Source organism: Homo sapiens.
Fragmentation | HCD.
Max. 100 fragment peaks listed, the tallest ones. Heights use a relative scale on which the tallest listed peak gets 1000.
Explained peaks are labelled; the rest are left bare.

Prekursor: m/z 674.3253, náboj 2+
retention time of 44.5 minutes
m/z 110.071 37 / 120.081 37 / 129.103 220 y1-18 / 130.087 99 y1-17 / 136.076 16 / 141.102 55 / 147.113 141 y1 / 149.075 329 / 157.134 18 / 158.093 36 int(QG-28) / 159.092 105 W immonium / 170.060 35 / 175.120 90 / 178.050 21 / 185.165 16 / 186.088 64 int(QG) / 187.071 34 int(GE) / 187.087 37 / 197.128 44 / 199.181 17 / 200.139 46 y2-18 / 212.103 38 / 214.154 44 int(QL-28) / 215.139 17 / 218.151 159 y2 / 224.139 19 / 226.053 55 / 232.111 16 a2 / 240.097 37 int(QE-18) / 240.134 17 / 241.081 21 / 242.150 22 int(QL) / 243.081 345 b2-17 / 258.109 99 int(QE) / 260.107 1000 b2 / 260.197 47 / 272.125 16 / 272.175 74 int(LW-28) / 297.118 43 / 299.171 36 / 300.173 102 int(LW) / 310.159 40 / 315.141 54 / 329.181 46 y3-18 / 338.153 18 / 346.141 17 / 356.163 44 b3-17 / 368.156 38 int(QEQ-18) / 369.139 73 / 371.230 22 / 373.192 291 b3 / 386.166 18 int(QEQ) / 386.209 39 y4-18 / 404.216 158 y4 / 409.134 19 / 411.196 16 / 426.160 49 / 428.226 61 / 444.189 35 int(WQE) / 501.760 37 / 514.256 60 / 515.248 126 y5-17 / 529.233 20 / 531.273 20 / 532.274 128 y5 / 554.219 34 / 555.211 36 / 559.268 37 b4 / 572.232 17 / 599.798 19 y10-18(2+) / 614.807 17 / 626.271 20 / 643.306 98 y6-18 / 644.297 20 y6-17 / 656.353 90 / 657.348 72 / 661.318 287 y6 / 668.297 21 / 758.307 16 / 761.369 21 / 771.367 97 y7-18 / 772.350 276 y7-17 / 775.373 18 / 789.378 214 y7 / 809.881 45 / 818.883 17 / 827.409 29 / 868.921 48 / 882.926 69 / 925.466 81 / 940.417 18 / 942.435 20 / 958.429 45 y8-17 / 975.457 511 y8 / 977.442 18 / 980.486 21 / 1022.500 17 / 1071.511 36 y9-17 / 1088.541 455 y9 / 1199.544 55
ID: MQLWQEQGEAK, 0.99
Modified residues: none
Formula: C58H90N16O19S
Precursor mass error: +5.3 ppm
Species: Homo sapiens
Precursor neutral mass: 1346.636 Da